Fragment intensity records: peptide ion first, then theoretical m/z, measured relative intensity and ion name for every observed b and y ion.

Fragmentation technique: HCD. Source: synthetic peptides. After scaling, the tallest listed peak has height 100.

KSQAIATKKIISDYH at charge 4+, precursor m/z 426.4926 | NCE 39
156.077 100 y1
172.600 1 b3++
208.119 1 b4++
216.134 5 b2
319.140 42 y2
344.193 11 b3
415.230 27 b4
434.167 7 y3
438.235 1 y7++
478.798 1 b9++
502.282 2 y8++
521.199 23 y4
528.314 4 b5
552.806 1 y9++
588.325 1 y10++
599.351 1 b6
634.283 11 y5
700.399 1 b7
747.367 7 y6
828.494 1 b8
875.462 5 y7
1003.557 1 y8

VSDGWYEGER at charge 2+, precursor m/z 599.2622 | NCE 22
175.119 7 y1
187.108 54 b2
302.135 14 b3
304.162 2 y2
359.156 13 b4
361.183 24 y3
420.188 4 y6++
448.698 2 y7++
490.226 31 y4
506.212 16 y8++
545.235 28 b5
549.728 23 y9++
653.289 100 y5
708.299 6 b6
837.341 5 b7
839.368 22 y6
894.363 1 b8
896.390 33 y7
1011.417 67 y8
1023.405 2 b9
1098.449 42 y9

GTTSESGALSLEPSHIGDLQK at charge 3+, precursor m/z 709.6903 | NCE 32
147.113 26 y1
159.076 11 b2
275.171 9 y2
347.156 3 b4
388.255 15 y3
405.727 9 y7++
449.243 5 y8++
476.199 3 b5
497.769 37 y9++
503.282 4 y4
560.304 29 y5
562.291 8 y10++
618.833 7 y11++
662.349 30 y12++
673.388 13 y6
718.891 19 y13++
782.920 17 y15++
810.447 10 y7
826.436 29 y16++
870.408 5 b18++
890.957 7 y17++
994.532 100 y9
1123.574 23 y10
1236.658 11 y11
1323.690 21 y12
1436.774 6 y13

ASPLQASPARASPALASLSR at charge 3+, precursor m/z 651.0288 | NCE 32
159.076 4 b2
175.119 3 y1
256.129 2 b3
369.213 5 b4
407.743 3 y8++
462.267 2 y4
490.270 3 b10++
497.272 2 b5
533.304 5 y5
568.309 2 b6
646.388 3 y6
648.873 21 y13++
692.389 33 y14++
717.425 1 y7
727.907 70 y15++
752.394 1 b8
791.937 100 y16++
814.478 11 y8
848.479 34 y17++
897.005 25 y18++
901.510 1 y9
972.547 3 y10
979.532 2 b10
1137.601 1 b12